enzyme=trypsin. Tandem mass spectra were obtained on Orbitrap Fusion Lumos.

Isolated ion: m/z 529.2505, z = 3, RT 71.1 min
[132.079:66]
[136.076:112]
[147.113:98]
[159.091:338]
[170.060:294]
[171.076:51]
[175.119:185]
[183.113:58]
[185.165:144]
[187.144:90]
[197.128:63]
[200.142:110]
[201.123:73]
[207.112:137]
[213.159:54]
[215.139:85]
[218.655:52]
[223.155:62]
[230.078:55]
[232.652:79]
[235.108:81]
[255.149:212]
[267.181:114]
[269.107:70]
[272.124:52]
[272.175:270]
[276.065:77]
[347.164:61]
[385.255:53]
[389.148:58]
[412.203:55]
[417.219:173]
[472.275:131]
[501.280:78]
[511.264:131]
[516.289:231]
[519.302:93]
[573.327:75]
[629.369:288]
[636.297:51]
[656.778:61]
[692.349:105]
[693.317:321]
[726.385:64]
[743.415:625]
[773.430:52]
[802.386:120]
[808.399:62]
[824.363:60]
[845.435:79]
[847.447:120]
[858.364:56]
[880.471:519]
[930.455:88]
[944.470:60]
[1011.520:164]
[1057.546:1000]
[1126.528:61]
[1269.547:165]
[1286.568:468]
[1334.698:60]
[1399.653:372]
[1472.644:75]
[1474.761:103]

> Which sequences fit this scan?
WLC[Carbamidomethyl]DMHNLVNQR
Certainty: 0.99

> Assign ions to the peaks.
159.09 -> imm W | 175.12 -> y1 | 185.17 -> internal LV-CO | 213.16 -> internal LV | 269.11 -> internal MH | 272.18 -> a2 | 276.07 -> internal C[Carbamidomethyl]D | 389.15 -> internal LC[Carbamidomethyl]D | 417.22 -> y3 | 516.29 -> y4 | 629.37 -> y5 | 726.39 -> y6-NH3 | 743.42 -> y6 | 880.47 -> y7 | 1011.52 -> y8 | 1126.53 -> y9 | 1269.55 -> y10-NH3 | 1286.57 -> y10 | 1399.65 -> y11

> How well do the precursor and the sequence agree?
Compared with the calculated m/z (529.2503), the error amounts to +0.5 ppm.

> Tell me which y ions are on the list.
y1, y3, y4, y5, y6, y7, y8, y9, y10 and y11.

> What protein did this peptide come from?
Sulfhydryl oxidase (g.17707, A0A1B6FVG7, Cuerna arida), residues 132 to 143 (shared; other genes: 1).

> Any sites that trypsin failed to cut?
There are none.